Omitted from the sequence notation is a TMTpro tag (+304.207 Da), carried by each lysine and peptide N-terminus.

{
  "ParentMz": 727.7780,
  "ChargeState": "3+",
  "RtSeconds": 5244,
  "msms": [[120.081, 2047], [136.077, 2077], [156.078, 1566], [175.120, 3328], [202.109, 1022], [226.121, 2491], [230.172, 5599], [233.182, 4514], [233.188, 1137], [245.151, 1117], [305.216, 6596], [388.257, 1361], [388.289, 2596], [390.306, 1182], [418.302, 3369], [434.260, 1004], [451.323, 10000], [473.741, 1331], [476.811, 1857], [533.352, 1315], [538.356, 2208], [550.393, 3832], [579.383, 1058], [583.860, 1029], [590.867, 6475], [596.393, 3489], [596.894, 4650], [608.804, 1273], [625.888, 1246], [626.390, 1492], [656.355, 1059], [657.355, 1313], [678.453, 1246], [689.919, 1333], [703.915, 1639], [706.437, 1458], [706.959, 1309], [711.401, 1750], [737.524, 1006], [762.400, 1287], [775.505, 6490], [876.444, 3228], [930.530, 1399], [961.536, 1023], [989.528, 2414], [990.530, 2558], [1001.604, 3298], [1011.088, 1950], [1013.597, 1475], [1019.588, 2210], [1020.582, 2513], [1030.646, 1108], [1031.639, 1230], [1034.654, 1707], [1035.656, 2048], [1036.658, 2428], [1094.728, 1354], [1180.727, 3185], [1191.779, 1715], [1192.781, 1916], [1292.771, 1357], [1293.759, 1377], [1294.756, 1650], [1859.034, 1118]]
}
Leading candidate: KGSALDPEPQVK (very high, 99%)
PTMs: only the fixed ones | Molecular formula: C79[13C]21H168N18[15N]6O28 | Monoisotopic mass: 2180.2987 Da | Precursor mass error: +6.2 ppm | Share of listed intensity explained: 33% | Backbone bonds with an ion: 8 of 11 | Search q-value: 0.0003 | Source protein: Heterochromatin protein 1-binding protein 3 (Hp1bp3, Q3TEA8) | Protein positions: 247-258 | Measured neutral mass: 2180.312 Da | Residues whose order the peaks leave open: G2-A4, P7-E8
Labelled peaks: 451.323 y1, 305.216 whole tag, 775.505 y4, 590.867 b6^2, 550.393 y2, 1001.604 y6, 1180.727 b6, 476.811 b4^2, 703.915 b8^2, 388.257 y4^2, 533.352 b5^2, 678.453 y3, 737.524 b1

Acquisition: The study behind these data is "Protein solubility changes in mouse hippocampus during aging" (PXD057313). Source species: Mus musculus. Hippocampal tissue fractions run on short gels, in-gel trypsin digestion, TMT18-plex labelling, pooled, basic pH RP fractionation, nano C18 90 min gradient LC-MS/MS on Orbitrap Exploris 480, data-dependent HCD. Proteins were proteolysed with trypsin. Run on Orbitrap Exploris 480, fragmented with HCD.